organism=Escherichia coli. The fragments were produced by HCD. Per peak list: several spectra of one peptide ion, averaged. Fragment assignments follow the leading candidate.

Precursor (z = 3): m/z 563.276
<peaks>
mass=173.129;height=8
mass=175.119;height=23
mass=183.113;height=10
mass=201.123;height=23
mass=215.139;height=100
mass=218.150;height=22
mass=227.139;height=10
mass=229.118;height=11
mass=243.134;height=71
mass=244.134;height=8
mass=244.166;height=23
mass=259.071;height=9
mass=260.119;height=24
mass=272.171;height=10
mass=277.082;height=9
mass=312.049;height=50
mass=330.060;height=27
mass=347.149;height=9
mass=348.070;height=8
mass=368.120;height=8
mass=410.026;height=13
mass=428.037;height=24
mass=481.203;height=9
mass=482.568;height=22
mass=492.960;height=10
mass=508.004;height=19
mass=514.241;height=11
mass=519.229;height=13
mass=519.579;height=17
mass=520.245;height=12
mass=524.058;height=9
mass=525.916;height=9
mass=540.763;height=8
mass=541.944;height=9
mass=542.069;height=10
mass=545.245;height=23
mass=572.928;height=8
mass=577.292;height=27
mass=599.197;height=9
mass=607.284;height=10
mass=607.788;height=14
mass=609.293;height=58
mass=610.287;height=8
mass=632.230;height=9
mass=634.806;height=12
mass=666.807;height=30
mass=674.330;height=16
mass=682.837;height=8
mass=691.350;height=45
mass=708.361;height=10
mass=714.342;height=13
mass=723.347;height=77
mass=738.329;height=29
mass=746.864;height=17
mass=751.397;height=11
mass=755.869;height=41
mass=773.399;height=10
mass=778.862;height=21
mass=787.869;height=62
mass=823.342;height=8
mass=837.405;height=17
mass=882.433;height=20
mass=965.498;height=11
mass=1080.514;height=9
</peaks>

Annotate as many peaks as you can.
218.150 y2; 607.284 y5; 738.329 y6; 837.405 y7; 965.498 y8; 1080.514 y9; 540.763 y9++; 609.293 y10++; 666.807 y11++; 482.568 y12+++; 787.869 y13++; 243.134 b2; 201.123 y2-NH3; 674.330 y6-CH4SO; 773.399 y7-CH4SO; 577.292 y10-CH4SO++; 634.806 y11-CH4SO++; 714.342 y12-H2O++; 755.869 y13-CH4SO++; 778.862 y13-H2O++; 215.139 a2; 541.944 precursor-CH4SO+++; 229.118 int. LD; 244.134 int. DK; 368.120 int. DHD; 481.203 int. LDHD

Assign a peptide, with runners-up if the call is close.
IELDHDKVMNM(ox)QAK
Assignment confidence: strong
Competing matches: IELDHDKVM(ox)NMQAK - very weak
Too few site-determining ions to place the modification firmly.